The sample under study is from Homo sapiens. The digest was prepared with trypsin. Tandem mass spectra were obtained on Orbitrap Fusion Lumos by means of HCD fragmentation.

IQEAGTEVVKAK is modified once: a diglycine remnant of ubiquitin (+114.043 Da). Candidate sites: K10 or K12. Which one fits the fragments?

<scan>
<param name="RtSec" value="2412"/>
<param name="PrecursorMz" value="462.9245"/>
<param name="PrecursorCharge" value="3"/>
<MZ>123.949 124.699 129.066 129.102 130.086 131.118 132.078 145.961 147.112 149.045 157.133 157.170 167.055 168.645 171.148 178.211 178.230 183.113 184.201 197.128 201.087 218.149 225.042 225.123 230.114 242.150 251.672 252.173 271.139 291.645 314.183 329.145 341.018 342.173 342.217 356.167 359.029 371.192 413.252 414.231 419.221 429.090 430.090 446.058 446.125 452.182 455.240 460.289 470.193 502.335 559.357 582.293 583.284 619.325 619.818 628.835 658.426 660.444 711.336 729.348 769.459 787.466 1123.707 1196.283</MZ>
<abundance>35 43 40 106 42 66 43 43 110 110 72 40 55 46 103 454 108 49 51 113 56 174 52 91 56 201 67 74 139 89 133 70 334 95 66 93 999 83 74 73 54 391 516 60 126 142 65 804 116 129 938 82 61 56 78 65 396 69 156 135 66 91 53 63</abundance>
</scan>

Agreement with y1 at 147.112 and y2 at 218.149 is found for K10 but not for K12. The site of modification is K10; the peptide is IQEAGTEVVK[+114.0429]AK.

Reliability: 99%
Peaks accounted for:
y1-H2O: 129.102
y1-NH3: 130.086
y1: 147.112
y2: 218.149
b2-NH3: 225.123
internal-AGT: 230.114
b2: 242.150
internal-QEA: 329.145
b3: 371.192
internal-VK[+114.0429]A: 413.252
y3: 460.289
y4: 559.357
b6-H2O: 582.293
y11-NH3^2: 628.835
y5: 658.426
b7-H2O: 711.336
b7: 729.348
y6-H2O: 769.459
y6: 787.466